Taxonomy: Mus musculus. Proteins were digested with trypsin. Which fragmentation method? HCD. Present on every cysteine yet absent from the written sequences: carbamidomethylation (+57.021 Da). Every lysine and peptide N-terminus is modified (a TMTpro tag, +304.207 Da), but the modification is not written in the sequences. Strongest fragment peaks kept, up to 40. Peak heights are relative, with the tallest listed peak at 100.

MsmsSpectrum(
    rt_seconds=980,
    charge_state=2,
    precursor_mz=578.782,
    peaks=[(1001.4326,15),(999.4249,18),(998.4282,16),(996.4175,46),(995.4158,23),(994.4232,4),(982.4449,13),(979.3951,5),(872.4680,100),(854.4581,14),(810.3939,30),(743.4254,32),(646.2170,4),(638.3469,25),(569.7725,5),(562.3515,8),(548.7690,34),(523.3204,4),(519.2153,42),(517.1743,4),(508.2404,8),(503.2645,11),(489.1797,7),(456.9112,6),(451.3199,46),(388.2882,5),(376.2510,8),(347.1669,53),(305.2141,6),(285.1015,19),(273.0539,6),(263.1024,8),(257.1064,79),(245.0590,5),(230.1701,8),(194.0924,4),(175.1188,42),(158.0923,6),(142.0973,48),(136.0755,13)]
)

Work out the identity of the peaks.
175.12 = y1, 347.17 = y3, 519.22 = y5, 376.25 = b1, 523.32 = b2, 638.35 = b3, 810.39 = b5, 982.44 = b7, 158.09 = y1-NH3, 569.77 = precursor-H2O²⁺, 305.21 = intact tag

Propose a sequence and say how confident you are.
AFDGDGDR
Estimated probability: 0.95
Alternative assignments: none close

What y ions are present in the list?
y1, y3 and y5.

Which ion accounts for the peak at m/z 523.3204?
Peak at m/z 523.3204, assigned b2: the first 2 residues (AF), charge 1+.

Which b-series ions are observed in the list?
b1, b2, b3, b5 and b7.